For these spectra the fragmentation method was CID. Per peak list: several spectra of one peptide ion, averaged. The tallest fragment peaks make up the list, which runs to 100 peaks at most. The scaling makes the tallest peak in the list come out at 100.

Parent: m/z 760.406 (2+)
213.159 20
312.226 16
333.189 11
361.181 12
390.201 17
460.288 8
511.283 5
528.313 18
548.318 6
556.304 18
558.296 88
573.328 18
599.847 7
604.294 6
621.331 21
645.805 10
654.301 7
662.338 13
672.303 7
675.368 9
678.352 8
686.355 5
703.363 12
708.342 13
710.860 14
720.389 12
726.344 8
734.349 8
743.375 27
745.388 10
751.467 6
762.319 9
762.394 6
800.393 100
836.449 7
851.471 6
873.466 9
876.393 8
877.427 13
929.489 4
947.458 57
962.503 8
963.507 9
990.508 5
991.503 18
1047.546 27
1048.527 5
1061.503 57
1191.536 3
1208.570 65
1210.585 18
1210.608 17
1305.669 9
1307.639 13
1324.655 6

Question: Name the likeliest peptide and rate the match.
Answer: VLVFNFGGQPAGWK
Confidence: almost certain

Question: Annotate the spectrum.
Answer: 213.159 b2, 312.226 b3, 333.189 y2, 361.181 internal VFN, 390.201 y3, 556.304 b5-NH3, 558.296 y5, 573.328 b5, 645.805 y12-NH3 2+, 686.355 y6, 703.363 b6-NH3, 710.860 y13 2+, 720.389 b6, 726.344 y7-NH3, 743.375 y7, 800.393 y8, 947.458 y9, 962.503 b9, 963.507 b9 13C, 1061.503 y10, 1191.536 y11-NH3, 1208.570 y11, 1307.639 y12

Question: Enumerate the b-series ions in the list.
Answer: b2, b3, b5, b6 and b9.